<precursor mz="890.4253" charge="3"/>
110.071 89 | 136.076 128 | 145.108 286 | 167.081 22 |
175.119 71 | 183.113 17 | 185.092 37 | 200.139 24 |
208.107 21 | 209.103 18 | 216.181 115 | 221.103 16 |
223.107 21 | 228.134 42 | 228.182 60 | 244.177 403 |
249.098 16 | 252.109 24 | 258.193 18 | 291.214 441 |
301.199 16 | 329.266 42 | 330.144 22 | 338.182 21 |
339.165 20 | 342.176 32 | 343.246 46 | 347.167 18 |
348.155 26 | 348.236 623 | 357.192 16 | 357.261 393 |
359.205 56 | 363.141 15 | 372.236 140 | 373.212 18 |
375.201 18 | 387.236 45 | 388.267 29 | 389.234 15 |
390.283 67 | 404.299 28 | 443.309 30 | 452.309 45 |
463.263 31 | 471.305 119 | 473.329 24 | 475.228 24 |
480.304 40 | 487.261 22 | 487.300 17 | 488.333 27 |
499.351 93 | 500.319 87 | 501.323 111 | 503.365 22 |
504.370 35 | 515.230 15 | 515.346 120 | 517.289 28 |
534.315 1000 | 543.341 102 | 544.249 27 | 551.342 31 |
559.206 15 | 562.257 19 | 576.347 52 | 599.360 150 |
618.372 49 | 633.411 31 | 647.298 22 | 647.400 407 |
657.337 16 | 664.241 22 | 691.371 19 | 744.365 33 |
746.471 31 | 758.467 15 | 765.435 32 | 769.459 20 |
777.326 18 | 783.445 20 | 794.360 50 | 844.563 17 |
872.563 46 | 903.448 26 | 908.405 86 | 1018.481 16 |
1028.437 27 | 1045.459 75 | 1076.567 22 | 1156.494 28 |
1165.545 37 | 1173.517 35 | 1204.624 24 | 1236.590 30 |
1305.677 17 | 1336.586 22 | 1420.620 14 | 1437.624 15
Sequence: [+144.1021]-VQVQPSYANTTYQHNFC[+57.0215]QPSR
Posterior probability: 99%
Mods: an iTRAQ 4-plex tag on the N-terminus and carbamidomethylation on C17 | Error: -1.3 ppm | Matched intensity: 30% | Bond coverage: 15 of 20 | Cleavage: one end was not made by the enzyme
Labelled peaks: 175.119 [y1 +R]; 359.205 [y3 +PS]; 487.261 [y4 +Q]; 647.298 [y5 +C[+57.0215]]; 794.360 [y6 +F]; 908.405 [y7 +N]; 1045.459 [y8 +H]; 1173.517 [y9 +Q]; 1336.586 [y10 +Y]; 1437.624 [y11 +T]; 244.177 [b1 +[+144.1021]-V]; 372.236 [b2 +Q]; 471.305 [b3 +V]; 599.360 [b4 +Q]; 783.445 [b6 +PS]; 342.176 [y3-NH3]; 777.326 [y6-NH3]; 1028.437 [y8-NH3]; 1156.494 [y9-NH3]; 1420.620 [y11-NH3]; 765.435 [b6-H2O]; 216.181 [a1]; 443.309 [a3]; 330.144 [PSY-H2O internal]; 348.155 [PSY internal]; 559.206 [HNFC[+57.0215] internal]; 110.071 [imm(H)]; 136.076 [imm(Y)]; 145.108 [whole tag]

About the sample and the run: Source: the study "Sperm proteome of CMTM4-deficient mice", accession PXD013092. The sample derives from Mus musculus. Peptides were generated by digestion with trypsin. Spectrometer: Q Exactive.